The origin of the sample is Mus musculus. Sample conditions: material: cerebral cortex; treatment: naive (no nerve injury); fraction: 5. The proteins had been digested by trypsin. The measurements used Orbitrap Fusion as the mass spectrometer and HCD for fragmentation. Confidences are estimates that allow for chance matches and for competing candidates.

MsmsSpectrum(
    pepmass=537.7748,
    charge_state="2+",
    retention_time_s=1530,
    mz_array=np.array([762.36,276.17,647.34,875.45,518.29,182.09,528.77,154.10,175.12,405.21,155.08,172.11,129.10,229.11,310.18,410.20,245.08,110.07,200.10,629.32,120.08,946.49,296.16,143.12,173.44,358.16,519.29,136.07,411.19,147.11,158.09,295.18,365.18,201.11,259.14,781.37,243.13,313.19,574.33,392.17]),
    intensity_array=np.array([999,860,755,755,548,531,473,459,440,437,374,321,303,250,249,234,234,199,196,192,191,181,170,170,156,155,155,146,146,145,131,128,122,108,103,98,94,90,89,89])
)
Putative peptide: ALQDELETR 0.70; else AQLDELETR 0.30
The peaks leave doubt about the order of one residue pair.
Observed mass: 1073.535 Da
Peak annotations for the leading candidate: y1-NH3 (158.09), y1 (175.12), int(EL) (243.13), int(DE) (245.08), y2-NH3 (259.14), y2 (276.17), b3-H2O (295.18), b3-NH3 (296.16), b3 (313.19), int(DEL) (358.16), y3 (405.21), b4-H2O (410.20), b4-NH3 (411.19), y4 (518.29), precursor-H2O^2 (528.77), y5-H2O (629.32), y5 (647.34), y6 (762.36), b7-H2O (781.37)